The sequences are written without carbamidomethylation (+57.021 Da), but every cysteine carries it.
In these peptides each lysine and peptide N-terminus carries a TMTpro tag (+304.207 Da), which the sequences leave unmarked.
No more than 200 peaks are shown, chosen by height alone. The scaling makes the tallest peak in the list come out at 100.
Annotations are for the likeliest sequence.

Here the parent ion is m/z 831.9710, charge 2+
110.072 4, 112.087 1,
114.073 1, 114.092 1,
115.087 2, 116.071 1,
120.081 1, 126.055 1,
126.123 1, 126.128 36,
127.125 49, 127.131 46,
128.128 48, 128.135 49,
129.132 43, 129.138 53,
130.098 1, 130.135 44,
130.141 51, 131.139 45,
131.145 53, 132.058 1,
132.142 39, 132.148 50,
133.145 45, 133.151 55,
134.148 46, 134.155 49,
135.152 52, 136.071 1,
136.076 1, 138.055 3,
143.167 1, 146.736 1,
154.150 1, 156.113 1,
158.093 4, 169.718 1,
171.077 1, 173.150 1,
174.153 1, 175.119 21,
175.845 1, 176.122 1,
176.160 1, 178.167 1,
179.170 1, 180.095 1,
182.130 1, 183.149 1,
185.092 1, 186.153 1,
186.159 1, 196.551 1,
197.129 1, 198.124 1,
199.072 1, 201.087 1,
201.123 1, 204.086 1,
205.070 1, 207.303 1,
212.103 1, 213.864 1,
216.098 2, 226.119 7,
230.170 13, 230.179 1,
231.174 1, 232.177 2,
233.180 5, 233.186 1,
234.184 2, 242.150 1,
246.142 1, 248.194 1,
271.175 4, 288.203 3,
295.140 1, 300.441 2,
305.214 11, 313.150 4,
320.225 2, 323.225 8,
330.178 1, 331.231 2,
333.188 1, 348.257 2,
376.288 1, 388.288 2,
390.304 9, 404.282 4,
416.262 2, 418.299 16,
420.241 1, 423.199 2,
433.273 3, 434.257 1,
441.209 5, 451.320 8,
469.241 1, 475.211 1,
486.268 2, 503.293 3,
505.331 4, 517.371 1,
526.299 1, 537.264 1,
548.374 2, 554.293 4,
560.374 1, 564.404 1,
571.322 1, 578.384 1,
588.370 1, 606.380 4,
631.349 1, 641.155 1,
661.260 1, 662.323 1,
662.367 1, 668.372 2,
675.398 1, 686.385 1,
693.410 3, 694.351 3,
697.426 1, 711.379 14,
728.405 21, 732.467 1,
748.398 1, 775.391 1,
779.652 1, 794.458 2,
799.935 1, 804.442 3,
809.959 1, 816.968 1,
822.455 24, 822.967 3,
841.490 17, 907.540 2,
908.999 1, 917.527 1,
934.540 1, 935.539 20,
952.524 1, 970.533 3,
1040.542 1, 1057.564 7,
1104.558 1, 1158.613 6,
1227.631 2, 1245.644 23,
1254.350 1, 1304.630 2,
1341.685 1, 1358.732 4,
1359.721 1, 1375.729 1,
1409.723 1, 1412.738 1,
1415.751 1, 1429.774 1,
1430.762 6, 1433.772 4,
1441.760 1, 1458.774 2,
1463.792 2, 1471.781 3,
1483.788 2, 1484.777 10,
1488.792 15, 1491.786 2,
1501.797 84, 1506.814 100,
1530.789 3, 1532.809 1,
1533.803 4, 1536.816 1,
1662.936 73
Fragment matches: 112.087 immonium R-NH3 | 126.123 tag reporter | 126.128 tag reporter | 127.125 tag reporter | 127.131 tag reporter | 128.128 tag reporter | 128.135 tag reporter | 129.132 tag reporter | 129.138 tag reporter | 130.135 tag reporter | 130.141 tag reporter | 131.139 tag reporter | 131.145 tag reporter | 132.142 tag reporter | 132.148 tag reporter | 133.145 tag reporter | 133.151 tag reporter | 134.148 tag reporter | 134.155 tag reporter | 135.152 tag reporter | 158.093 y1-NH3+ | 175.119 y1+ | 176.122 y1+ 13C | 271.175 y2-NH3+ | 288.203 y2+ | 295.140 int. PQS-H2O | 305.214 cleaved tag | 313.150 int. PQS | 390.304 a1+ | 416.262 y3+ | 418.299 b1+ | 441.209 int. PQSQ | 486.268 y4-NH3+ | 503.293 y4+ | 505.331 b2+ | 554.293 int. PQSQI | 578.384 a3+ | 588.370 b3-H2O+ | 606.380 b3+ | 631.349 y5+ | 675.398 b4-H2O+ | 693.410 b4+ | 711.379 y6-NH3+ | 728.405 y6+ | 794.458 a5+ | 804.442 b5-H2O+ | 822.455 b5+ | 822.967 p-H2O++ | 841.490 y7+ | 907.540 a6+ | 917.527 b6-H2O+ | 935.539 b6+ | 952.524 y8-H2O+ | 970.533 y8+ | 1040.542 y9-NH3+ | 1057.564 y9+ | 1158.613 y10+ | 1227.631 y11-H2O+ | 1245.644 y11+ | 1375.729 b10+ | 1662.936 p+
Rank 1: LSTSQ(deam)IPQSQIR
Match confidence: 0.99
PTMs: deamidation on Q5; Precursor mass error: +0.1 ppm; Intensity explained: 75%; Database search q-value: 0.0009

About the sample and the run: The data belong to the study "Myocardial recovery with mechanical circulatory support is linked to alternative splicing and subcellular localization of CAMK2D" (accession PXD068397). Source organism: Homo sapiens. The sample was digested using trypsin. The mass spectrometer used for acquisition was Q Exactive HF-X. These are deconvoluted peaks, so an ion of higher charge, the precursor included, can appear at its 1+ m/z.